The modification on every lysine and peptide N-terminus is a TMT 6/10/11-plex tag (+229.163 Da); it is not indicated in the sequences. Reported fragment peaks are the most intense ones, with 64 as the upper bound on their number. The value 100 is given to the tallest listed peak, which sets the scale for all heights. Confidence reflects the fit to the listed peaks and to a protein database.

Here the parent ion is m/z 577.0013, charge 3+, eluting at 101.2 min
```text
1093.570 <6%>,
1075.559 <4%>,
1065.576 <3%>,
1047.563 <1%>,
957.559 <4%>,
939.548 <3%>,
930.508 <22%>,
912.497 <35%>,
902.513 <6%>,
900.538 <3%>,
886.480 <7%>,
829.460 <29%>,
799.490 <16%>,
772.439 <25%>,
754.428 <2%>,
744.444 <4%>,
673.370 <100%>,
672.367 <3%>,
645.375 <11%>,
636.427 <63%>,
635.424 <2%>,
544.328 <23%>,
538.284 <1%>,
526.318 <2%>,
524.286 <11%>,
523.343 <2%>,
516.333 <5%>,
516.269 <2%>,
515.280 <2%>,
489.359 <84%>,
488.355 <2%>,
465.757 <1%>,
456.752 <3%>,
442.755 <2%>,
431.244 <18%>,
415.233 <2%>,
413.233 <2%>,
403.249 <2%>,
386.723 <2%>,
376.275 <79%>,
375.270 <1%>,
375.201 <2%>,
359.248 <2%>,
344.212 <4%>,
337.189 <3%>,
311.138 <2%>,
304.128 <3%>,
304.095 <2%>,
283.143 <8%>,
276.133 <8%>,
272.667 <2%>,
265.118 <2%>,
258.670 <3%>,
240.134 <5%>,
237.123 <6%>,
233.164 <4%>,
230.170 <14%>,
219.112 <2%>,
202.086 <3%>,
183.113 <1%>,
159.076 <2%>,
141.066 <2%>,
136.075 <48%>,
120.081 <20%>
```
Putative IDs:
1. NSLEVGTYFLK (99%)
Modifications: only the fixed ones; Calculated mass: 1727.9864 Da; Error: -2.5 ppm; Intensity explained: 89%; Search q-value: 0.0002; Precursor neutral mass: 1727.982 Da; Order not fixed by the main ion series: none
Identified fragments: {"376.28": "y1", "489.36": "y2", "636.43": "y3", "799.49": "y4", "900.54": "y5", "957.56": "y6", "344.21": "b1", "431.24": "b2", "544.33": "b3", "673.37": "b4", "772.44": "b5", "829.46": "b6", "930.51": "b7", "1093.57": "b8", "359.25": "y1-NH3", "939.55": "y6-H2O", "413.23": "b2-H2O", "526.32": "b3-H2O", "754.43": "b5-H2O", "912.50": "b7-H2O", "1075.56": "b8-H2O", "403.25": "a2", "516.33": "a3", "645.38": "a4", "744.44": "a5", "902.51": "a7", "1065.58": "a8", "141.07": "GT-H2O internal", "159.08": "GT internal", "237.12": "TY-CO internal", "265.12": "TY internal", "283.14": "YF-CO internal", "311.14": "YF internal", "120.08": "Imm-F", "136.08": "Imm-Y", "230.17": "cleaved tag"}

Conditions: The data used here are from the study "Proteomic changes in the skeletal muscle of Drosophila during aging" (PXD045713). Taxonomy: Drosophila melanogaster. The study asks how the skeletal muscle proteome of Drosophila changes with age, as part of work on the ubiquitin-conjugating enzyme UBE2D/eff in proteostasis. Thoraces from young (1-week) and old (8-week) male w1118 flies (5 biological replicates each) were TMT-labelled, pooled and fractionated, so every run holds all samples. Sample conditions: run type: fraction series; strain: w1118; material: thorax (skeletal muscle), male; mixed conditions: age 1 week and 8 weeks; fraction: 2. Proteins were digested with trypsin. MS instrument: Orbitrap Fusion | fragmentation: HCD.